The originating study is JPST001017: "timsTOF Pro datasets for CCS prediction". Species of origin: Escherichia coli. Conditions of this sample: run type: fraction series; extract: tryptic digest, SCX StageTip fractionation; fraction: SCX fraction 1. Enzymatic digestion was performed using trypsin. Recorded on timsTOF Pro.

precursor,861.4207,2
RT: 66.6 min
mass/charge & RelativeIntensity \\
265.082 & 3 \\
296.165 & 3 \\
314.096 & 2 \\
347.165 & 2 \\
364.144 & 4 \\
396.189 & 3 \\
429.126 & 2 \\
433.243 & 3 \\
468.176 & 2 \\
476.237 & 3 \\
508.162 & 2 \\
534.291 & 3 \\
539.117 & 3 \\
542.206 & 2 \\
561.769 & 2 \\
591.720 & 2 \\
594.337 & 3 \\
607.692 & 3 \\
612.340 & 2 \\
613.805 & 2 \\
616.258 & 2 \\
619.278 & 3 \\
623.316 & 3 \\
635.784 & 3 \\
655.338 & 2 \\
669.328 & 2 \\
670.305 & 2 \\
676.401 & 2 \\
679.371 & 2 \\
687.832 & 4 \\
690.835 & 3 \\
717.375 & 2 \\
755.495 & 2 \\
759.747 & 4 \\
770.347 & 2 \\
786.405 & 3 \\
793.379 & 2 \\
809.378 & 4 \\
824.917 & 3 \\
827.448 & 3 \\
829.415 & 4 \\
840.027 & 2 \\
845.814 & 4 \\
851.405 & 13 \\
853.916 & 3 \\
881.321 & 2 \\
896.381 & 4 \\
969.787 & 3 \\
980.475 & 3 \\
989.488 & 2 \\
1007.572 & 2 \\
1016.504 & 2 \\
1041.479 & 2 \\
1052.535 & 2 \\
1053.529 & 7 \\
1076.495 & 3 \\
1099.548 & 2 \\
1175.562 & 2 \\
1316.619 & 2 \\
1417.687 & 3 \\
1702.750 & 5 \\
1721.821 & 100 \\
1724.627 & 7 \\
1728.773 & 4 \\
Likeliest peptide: (pyro)-QSDDLKPVFDQAFTK [90%]
Modifications: cyclisation to pyroglutamate on the N-terminus; Elemental formula: C78H116N18O26; Error: -2.3 ppm; Matched intensity: 39%; Bonds covered: 4 of 14; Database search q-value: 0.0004; Source protein: Uncharacterized protein YiaF (yiaF, P0ADK2); Residues: 141-155; Taxon: Escherichia coli; Neutral mass: 1720.827 Da
Fragment matches:
1052.535  y9
314.096  b3
429.126  b4
542.206  b5
670.305  b6
1721.821  prec